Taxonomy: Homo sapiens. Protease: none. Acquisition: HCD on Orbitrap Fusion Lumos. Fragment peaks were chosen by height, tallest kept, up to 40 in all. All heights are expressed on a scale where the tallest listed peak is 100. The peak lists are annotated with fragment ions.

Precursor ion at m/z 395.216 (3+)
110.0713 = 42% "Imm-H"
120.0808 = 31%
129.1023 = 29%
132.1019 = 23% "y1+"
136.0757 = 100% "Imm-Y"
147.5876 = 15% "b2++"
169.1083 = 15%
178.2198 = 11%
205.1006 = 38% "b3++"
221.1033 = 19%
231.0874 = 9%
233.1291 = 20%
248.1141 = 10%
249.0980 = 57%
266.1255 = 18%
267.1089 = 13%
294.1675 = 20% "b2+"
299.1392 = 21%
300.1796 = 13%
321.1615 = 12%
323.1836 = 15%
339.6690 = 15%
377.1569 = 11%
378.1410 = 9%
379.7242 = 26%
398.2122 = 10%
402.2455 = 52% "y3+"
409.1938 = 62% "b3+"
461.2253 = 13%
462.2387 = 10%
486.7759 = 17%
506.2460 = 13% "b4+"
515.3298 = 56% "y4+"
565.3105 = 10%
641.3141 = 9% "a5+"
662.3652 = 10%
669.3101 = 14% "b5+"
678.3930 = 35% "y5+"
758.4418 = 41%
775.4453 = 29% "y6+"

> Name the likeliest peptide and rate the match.
RHDPYINRI
Certainty: 0.99